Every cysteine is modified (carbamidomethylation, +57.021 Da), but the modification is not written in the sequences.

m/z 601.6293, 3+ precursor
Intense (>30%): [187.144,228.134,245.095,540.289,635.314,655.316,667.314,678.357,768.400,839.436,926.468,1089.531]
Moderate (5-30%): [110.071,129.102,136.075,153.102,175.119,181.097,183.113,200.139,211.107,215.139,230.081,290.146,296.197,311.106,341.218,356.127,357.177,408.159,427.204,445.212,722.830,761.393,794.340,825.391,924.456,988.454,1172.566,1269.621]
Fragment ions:
- 175.119: y1 +R
- 290.146: y2 +D
- 427.204: y3 +H
- 540.289: y4 +I
- 655.316: y5 +D
- 768.400: y6 +L
- 839.436: y7 +A
- 926.468: y8 +S
- 1089.531: y9 +Y
- 667.314: y11²⁺ +PM(+15.99)
- 228.134: b2 +LN
- 341.218: b3 +I
- 1172.566: y10-CH4SO
- 1269.621: y11-CH4SO
- 635.314: y11-CH4SO²⁺
- 722.830: y12-H2O²⁺
- 211.107: b2-NH3
- 200.139: a2
- 245.095: int PM(+15.99)
- 311.106: int M(+15.99)Y
- 357.177: int NIE
- 408.159: int PM(+15.99)Y
- 110.071: imm H
- 136.075: imm Y
Rank 1: LNIEPM(+15.99)YSALDIHDR - 99%
Modified residues: oxidation on M6 | Calculated mass: 1801.8669 Da | Neutral mass: 1801.866 Da | Residues whose order the peaks leave open: L1-N2, P5-M6

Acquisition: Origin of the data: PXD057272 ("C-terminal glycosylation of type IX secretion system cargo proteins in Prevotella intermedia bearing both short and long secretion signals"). Organism: Prevotella intermedia ATCC 25611 = DSM 20706. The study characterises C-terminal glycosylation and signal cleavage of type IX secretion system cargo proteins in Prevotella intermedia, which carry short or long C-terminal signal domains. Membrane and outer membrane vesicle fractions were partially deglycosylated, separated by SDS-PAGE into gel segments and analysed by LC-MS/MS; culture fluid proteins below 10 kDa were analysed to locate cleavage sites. The sample: strain: ATCC 25611; medium: brain-heart infusion and tryptic soy broth with hemin, vitamin K and cysteine; time: 24 h growth. Digestion enzyme: trypsin. Analysis was carried out on Orbitrap Fusion Lumos.